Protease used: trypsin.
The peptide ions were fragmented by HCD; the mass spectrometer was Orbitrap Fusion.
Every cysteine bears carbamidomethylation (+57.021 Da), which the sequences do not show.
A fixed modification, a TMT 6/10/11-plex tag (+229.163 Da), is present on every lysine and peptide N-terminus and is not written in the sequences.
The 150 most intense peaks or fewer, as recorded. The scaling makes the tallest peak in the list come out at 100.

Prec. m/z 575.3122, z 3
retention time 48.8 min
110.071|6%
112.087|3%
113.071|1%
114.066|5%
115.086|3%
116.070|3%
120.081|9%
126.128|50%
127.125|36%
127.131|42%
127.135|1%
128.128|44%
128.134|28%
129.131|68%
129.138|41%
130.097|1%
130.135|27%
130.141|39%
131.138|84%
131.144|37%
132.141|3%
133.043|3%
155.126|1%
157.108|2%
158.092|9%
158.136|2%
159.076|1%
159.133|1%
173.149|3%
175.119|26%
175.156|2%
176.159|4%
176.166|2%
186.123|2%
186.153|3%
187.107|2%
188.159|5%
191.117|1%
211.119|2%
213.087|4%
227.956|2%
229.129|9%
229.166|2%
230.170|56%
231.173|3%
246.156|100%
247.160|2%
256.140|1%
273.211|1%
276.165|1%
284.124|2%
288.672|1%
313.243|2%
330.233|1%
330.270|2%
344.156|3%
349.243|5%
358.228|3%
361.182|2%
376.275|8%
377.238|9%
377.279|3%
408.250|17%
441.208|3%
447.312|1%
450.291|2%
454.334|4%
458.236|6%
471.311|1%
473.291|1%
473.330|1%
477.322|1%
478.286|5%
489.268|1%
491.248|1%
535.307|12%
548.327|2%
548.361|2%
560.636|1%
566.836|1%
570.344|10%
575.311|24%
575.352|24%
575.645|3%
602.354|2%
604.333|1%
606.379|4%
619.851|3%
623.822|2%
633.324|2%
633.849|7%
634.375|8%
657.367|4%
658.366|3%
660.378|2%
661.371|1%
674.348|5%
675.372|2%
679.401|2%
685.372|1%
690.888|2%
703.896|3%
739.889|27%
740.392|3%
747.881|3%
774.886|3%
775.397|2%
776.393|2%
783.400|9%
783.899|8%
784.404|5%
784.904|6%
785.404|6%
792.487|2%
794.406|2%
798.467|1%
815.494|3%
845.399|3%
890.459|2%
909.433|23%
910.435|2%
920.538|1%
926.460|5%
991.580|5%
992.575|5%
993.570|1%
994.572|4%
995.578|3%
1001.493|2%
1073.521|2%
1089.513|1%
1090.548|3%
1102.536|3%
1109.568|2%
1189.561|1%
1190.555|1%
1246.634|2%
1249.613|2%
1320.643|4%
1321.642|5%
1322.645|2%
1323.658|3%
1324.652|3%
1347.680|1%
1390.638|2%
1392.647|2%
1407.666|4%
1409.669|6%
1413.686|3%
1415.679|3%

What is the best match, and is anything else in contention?
FTGVCDKPDAR (high, 99%)

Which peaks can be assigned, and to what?
112.087 = immonium R-NH3 | 120.081 = immonium F | 126.128 = reporter ion | 127.125 = reporter ion | 127.131 = reporter ion | 127.135 = reporter ion | 128.128 = reporter ion | 128.134 = reporter ion | 129.131 = reporter ion | 129.138 = reporter ion | 130.135 = reporter ion | 130.141 = reporter ion | 131.138 = reporter ion | 131.144 = reporter ion | 132.141 = reporter ion isotope | 133.043 = immonium C(cam) | 157.108 = y1-H2O | 158.092 = y1-NH3 | 159.076 = internal TG | 175.119 = y1 | 213.087 = internal PD | 229.129 = y2-NH3 | 230.170 = whole tag | 231.173 = whole tag isotope | 246.156 = y2 | 247.160 = y2 isotope | 284.124 = internal PDA | 344.156 = y3-NH3 | 349.243 = a1 | 361.182 = y3 | 377.238 = b1 | 408.250 = y5²⁺ | 441.208 = y4-NH3 | 450.291 = a2 | 458.236 = y4 | 473.291 = internal DK | 478.286 = b2 | 535.307 = b3 | 570.344 = internal DKP | 575.311 = precursor³⁺ | 575.645 = precursor³⁺ isotope | 606.379 = a4 | 623.822 = y9²⁺ | 633.324 = internal CDK | 633.849 = b7²⁺ | 634.375 = b4 | 674.348 = y10²⁺ | 685.372 = internal DKPD | 739.889 = b9²⁺ | 740.392 = b9²⁺ isotope | 776.393 = b5-H2O | 794.406 = b5 | 798.467 = y5-NH3 | 815.494 = y5 | 909.433 = b6 | 910.435 = b6 isotope | 1073.521 = y7-NH3 | 1090.548 = y7 | 1246.634 = y9 | 1347.680 = y10

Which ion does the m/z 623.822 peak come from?
The peak at m/z 623.822 comes from y9²⁺, that is, the last 9 residues (GVCDKPDAR), charge 2+.